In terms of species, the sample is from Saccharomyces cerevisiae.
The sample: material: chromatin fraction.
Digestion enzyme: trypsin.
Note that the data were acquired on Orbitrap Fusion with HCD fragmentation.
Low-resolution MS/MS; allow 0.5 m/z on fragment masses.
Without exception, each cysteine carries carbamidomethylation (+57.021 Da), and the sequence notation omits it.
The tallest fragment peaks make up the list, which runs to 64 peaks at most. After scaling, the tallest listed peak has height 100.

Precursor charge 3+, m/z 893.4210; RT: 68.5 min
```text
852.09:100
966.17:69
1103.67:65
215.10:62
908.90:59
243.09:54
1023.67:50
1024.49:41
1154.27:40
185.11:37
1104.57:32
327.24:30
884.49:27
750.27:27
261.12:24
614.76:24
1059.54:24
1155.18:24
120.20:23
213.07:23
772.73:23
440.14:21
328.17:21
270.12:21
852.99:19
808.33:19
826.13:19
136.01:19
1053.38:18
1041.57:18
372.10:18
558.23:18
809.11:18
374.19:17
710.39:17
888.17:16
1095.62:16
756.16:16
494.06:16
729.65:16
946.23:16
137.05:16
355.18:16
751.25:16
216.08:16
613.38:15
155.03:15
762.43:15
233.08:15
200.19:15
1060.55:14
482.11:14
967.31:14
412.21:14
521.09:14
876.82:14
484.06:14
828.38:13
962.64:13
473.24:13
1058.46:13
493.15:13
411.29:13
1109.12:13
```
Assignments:
120.20: Imm-F
185.11: y1
215.10: a2
243.09: b2
372.10: b3
411.29: y3
473.24: b4
494.06: y7^2
558.23: y4
729.65: y11^2
808.33: y13^2
852.09: y14^2
908.90: y15^2
966.17: y16^2
1023.67: y17^2
1103.67: y18^2
1154.27: y19^2
Candidate: LEETCDDISASNDELFR[Label:13C(6)15N(4)]DFLLR[Label:13C(6)15N(4)]
How sure: 0.99
Modified residues: a heavy SILAC label on R17 and a heavy SILAC label on R22
Elemental formula: C101[13C]12H176N22[15N]8O42S
Monoisotopic mass: 2677.2444 Da
Mass error: -1.2 ppm
Backbone bonds with an ion: 13 of 21
Source protein: T-complex protein 1 subunit epsilon (CCT5, P40413)
Protein's organism: Saccharomyces cerevisiae
Measured neutral mass: 2677.241 Da
Residues the ladder does not order: L1-E2, A10-S11, N12-L15, F16-D18